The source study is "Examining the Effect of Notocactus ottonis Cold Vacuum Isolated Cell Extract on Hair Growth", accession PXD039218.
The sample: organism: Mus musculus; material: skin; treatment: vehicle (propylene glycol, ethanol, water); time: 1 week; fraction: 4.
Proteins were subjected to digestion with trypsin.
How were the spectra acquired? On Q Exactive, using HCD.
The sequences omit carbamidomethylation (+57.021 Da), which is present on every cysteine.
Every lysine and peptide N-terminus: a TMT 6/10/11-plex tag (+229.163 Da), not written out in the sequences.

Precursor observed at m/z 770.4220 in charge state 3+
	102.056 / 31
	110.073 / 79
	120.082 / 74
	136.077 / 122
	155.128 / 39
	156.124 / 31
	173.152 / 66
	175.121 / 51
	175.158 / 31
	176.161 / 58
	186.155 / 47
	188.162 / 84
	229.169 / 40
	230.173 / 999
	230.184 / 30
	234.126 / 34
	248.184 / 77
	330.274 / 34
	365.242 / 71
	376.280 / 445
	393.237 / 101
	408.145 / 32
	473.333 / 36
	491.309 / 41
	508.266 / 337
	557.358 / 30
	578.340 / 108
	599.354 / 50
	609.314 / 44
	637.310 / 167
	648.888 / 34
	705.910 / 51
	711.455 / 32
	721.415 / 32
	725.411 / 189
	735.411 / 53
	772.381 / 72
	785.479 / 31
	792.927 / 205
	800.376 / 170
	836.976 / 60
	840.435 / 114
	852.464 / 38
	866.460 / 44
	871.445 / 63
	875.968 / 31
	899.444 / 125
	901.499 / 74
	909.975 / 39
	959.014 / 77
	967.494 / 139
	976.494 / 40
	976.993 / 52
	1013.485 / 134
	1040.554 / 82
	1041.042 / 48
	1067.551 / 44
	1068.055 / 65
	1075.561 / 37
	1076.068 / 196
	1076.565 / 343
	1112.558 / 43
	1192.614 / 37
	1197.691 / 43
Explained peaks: {"376.280": "y1 +K", "491.309": "y2 +D", "578.340": "y3 +S", "725.411": "y4 +F", "840.435": "y5 +D", "1197.691": "y6 +K", "599.354": "y6^2", "648.888": "y7^2 +V", "705.910": "y8^2 +N", "836.976": "y10^2 +YV", "901.499": "y11^2 +E", "959.014": "y12^2 +D", "393.237": "b1 +Y", "508.266": "b2 +D", "637.310": "b3 +E", "800.376": "b4 +Y", "899.444": "b5 +V", "1013.485": "b6 +N", "1112.558": "b7 +V", "735.411": "b8^2 +K", "792.927": "b9^2 +D", "866.460": "b10^2 +F", "909.975": "b11^2 +S", "967.494": "b12^2 +D", "365.242": "a1", "609.314": "a3", "772.381": "a4", "871.445": "a5", "408.145": "int DEY", "102.056": "immonium E", "120.082": "immonium F", "136.077": "immonium Y", "230.173": "intact tag"}
Putative IDs: {"YDEYVNVKDFSDK": "secure"}
Calculated mass: 2308.2196 Da; Error: +10.6 ppm; Bond coverage: 12 of 12; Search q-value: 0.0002; Protein match: Programmed cell death 6-interacting protein (Pdcd6ip, Q9WU78); Residues: 291-303; Measured neutral mass: 2308.244 Da; Stretches of unproven order: none